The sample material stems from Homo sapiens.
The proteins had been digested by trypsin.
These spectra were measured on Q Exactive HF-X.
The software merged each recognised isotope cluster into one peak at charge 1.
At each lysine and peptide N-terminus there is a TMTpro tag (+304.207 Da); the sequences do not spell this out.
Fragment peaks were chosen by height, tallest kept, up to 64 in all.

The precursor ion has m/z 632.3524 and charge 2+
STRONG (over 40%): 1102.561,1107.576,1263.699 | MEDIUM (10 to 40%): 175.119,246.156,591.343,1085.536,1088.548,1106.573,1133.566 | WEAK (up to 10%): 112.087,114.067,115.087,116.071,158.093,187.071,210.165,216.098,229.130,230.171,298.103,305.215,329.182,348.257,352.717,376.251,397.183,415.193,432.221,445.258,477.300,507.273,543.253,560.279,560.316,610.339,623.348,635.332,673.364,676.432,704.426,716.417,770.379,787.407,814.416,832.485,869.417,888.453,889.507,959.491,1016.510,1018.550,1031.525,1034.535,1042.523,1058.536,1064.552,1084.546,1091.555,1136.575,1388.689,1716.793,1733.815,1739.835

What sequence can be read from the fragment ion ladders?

The precursor at m/z 632.3524, charge 2+, has a neutral mass of 1262.690 Da.

y series (read from the C-terminus; start 19.018, water plus a proton):
y1 175.119: +156.101 = R
y2 246.156: +71.037 = A
y? 432.221: +186.065 = a gap that could be W, or A + D, or E + G
y? 560.279: +128.058 = Q
y? 673.364: +113.085 = L/I
y? 787.407: +114.043 = N
y? 888.453: +101.046 = T
End of the y ladder to MH+: 375.24 = A with the terminal +304.21

b ions in order from the N-terminus, measured from a proton (1.007):
b1 376.251: +375.244 = A with the terminal +304.21
b2 477.300: +101.049 = T
b3 591.343: +114.043 = N
b4 704.426: +113.083 = L/I
b5 832.485: +128.059 = Q
b6 889.507: +57.022 = G
b7 1018.550: +129.043 = E
End of the b ladder to MH+ - H2O: 227.14 = a gap that could be A + R, or L/I + N, or Q + V

The peptide assignment is ATNLQGEAR, for which the calculated mass is 1262.690 Da. Caveat: nothing in these steps tells L from I.

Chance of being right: 0.99
Explained peaks: 175.119: y1; 246.156: y2; 432.221: y4; 560.279: y5; 673.364: y6; 787.407: y7; 888.453: y8; 376.251: b1; 477.300: b2; 591.343: b3; 704.426: b4; 832.485: b5; 889.507: b6; 1018.550: b7; 158.093: y1-NH3; 229.130: y2-NH3; 415.193: y4-NH3; 543.253: y5-NH3; 770.379: y7-NH3; 348.257: a1; 676.432: a4; 623.348: precursor-H2O^2; 1263.699: precursor; 329.182: TNL internal; 112.087: imm R-NH3; 305.215: tag ion